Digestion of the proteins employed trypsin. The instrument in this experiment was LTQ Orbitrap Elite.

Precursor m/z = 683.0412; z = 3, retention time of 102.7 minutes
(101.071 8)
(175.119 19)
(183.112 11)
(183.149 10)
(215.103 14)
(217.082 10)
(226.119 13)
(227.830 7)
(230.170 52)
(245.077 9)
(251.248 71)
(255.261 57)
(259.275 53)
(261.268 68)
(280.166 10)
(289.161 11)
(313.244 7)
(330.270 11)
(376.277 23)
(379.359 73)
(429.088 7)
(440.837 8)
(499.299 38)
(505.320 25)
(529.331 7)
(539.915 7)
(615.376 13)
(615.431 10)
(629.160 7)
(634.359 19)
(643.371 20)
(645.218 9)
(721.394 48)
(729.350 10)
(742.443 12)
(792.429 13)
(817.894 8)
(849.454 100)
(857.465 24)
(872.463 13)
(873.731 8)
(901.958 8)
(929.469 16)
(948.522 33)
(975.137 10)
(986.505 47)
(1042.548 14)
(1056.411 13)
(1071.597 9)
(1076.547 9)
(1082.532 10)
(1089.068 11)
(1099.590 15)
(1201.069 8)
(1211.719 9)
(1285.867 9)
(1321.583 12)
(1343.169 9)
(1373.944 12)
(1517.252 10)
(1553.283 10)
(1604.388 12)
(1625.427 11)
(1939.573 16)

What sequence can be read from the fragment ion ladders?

Precursor neutral mass is 2046.102 Da (m/z 683.0412, charge state 3+).

Take water plus a proton (19.018) as the start and read the y series from the C-terminus:
y1 376.277: +357.259 = K(+229.16)
y2 505.320: +129.043 = E
y3 634.359: +129.039 = E
y4 721.394: +87.035 = S
y5 792.429: +71.035 = A
y6 849.454: +57.025 = G
y7 948.522: +99.068 = V
Whole peptide (MH+) minus the last y ion: 1098.59 = residues left unassigned

The b series is read from the N-terminus and starts from a proton (1.007):
b 643.371: +642.364 = residues left unassigned
b 742.443: +99.072 = V
b 857.465: +115.022 = D
b 986.505: +129.040 = E
b 1099.590: +113.085 = L/I

That gives [642.364]VDELVGASEEK(tmt); these steps do not settle the rest. Any L could be I.

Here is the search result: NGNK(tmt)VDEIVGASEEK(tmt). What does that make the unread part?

642.364 = NGNK(tmt) (calculated 642.365)
Total: 2046.100 Da calculated, 2046.102 Da from the precursor.

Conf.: confident
Assignments: 376.277 (y1), 505.320 (y2), 634.359 (y3), 721.394 (y4), 792.429 (y5), 849.454 (y6), 948.522 (y7), 643.371 (b4), 742.443 (b5), 857.465 (b6), 986.505 (b7), 1099.590 (b8), 615.376 (a4), 1071.597 (a8), 529.331 (int GNK(tmt)), 230.170 (intact tag)